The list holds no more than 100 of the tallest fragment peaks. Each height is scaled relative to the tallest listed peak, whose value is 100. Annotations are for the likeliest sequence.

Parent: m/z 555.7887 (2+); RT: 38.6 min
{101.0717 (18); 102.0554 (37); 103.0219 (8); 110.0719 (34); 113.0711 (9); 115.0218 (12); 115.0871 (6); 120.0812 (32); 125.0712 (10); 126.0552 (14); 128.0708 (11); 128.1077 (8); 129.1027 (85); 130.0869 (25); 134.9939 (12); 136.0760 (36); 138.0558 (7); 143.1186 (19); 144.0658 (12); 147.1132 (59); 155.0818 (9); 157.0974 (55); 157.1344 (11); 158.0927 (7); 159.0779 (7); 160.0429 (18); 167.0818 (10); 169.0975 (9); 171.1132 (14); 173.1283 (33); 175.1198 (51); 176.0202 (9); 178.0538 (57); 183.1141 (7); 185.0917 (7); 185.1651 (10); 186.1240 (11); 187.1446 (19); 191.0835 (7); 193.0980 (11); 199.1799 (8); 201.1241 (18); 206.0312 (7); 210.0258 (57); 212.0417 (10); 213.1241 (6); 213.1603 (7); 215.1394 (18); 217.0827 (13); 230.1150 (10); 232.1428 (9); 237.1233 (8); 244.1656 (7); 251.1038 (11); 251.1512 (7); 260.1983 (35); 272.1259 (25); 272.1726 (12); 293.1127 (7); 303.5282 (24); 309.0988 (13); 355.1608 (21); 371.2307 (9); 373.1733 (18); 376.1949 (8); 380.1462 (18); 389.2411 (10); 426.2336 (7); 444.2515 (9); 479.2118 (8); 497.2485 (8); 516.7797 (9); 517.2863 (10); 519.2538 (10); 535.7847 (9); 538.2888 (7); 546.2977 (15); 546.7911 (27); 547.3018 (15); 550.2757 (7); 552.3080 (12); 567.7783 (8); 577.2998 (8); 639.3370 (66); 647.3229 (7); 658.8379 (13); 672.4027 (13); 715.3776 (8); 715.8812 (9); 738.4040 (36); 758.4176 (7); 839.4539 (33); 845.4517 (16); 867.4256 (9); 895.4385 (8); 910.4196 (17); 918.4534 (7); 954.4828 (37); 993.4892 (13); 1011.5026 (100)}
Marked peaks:
ion	m/z
y1 +K	147.1132
y2 +I	260.1983
y3 +E	389.2411
y4 +Y	552.3080
y5 +S	639.3370
y6 +V	738.4040
y7 +T	839.4539
y8 +D	954.4828
y9 +G	1011.5026
b2 +VG	157.0974
b3 +D	272.1259
b4 +T	373.1733
y1-NH3	130.0869
y3-H2O	371.2307
y9-H2O	993.4892
y9-H2O^2	497.2485
b4-H2O	355.1608
a2	129.1027
internal SYE	380.1462
internal VSYE	479.2118
immonium E	102.0554
immonium Y	136.0760
Matches: {"VGDTVSYEIK": "99%"}
Formula: C49H79N11O18; Calculated monoisotopic mass: 1109.5605 Da; Bonds covered: 9 of 9; Protein match: S-layer homology domain-containing protein (KB449_11300, A0ABT6TFD7); Position in protein: 440-449; Neutral mass: 1109.563 Da; Residues the ladder does not order: none

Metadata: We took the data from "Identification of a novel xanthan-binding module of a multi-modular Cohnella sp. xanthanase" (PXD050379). Organism of origin: Cohnella sp. Experimental condition: strain: 56 VKM B-36720; genome: JAZDQE000000000; material: culture supernatant (secretome); extract: in-gel tryptic digest. The peptides result from digestion with trypsin. Fragment spectra were generated by HCD and measured on Q Exactive HF.